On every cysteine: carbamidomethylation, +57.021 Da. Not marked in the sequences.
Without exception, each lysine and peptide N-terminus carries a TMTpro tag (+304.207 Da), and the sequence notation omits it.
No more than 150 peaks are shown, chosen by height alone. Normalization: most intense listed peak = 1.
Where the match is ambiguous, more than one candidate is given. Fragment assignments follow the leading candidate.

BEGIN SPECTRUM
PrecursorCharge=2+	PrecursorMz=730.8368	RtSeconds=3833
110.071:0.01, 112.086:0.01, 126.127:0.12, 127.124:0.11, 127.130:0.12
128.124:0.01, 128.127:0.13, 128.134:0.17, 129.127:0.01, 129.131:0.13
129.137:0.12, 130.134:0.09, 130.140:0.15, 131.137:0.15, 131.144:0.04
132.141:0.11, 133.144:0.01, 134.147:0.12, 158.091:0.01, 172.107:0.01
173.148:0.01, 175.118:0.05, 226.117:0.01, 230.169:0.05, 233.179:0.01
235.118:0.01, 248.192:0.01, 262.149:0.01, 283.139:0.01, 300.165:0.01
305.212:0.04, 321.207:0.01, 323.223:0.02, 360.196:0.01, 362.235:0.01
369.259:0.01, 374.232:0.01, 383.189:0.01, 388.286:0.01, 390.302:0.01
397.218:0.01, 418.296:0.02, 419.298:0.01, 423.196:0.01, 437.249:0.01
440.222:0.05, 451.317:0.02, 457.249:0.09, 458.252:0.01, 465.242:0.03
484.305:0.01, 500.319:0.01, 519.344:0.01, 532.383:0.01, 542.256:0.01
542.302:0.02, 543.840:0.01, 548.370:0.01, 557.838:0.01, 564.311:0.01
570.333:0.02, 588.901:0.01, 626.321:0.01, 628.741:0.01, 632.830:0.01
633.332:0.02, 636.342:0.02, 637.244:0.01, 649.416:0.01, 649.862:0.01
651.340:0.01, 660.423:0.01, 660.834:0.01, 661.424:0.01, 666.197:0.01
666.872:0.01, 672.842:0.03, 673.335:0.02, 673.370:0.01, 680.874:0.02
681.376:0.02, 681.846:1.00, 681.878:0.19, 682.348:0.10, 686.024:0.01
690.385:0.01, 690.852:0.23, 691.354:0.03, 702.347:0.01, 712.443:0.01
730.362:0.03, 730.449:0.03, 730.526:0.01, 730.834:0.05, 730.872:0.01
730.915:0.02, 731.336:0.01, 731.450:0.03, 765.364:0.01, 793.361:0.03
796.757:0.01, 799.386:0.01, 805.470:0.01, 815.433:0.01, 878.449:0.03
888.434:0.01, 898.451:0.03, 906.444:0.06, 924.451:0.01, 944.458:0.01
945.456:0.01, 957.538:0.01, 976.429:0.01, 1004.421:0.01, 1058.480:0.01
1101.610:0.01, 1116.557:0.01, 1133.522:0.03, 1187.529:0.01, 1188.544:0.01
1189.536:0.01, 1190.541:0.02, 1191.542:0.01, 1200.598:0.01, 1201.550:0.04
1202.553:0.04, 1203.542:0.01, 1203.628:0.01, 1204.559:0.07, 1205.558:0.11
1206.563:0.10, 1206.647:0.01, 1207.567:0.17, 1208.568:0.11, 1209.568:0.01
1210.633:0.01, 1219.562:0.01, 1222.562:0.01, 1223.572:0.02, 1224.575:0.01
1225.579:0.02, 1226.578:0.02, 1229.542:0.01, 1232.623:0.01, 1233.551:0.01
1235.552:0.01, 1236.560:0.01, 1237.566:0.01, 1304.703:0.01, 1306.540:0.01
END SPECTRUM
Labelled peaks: y(1) = 175.118, y(3) = 360.196, y(4) = 457.249, y(5) = 570.333, b(1) = 465.242, b(2) = 564.311, b(5) = 1004.421, y(1)-NH3 = 158.091, y(4)-NH3 = 440.222, y(7)-H3PO4 = 799.386, y(8)-H3PO4 = 898.451, b(3)-H3PO4 = 633.332, b(4)-H3PO4 = 793.361, b(5)-H3PO4 = 906.444, a(1) = 437.249, a(5) = 976.429, p-H3PO4 2+ = 681.846, p 2+ = 730.834, int PGQ = 283.139, imm(R-NH3) = 112.086, whole tag = 305.212, reporter = 126.127, reporter = 127.124, reporter = 127.130, reporter = 128.124, reporter = 128.127, reporter = 128.134, reporter = 129.127, reporter = 129.131, reporter = 129.137, reporter = 130.134, reporter = 130.140, reporter = 131.137, reporter = 131.144, reporter = 132.141, reporter = 133.144, reporter = 134.147, y(4) iso1 = 458.252, p-H3PO4 2+ iso1 = 682.348, p 2+ iso1 = 731.336
Assignment: CVS[+79.9663]CLPGQR [almost certain]
Calculated monoisotopic mass: 1459.6638 Da; Matched intensity: 60%; Bonds covered: 6 of 8; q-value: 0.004; Precursor neutral mass: 1459.659 Da

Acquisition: Experimental condition: fraction: 6. Enzyme used for proteolysis: trypsin. Ions fragmented via HCD.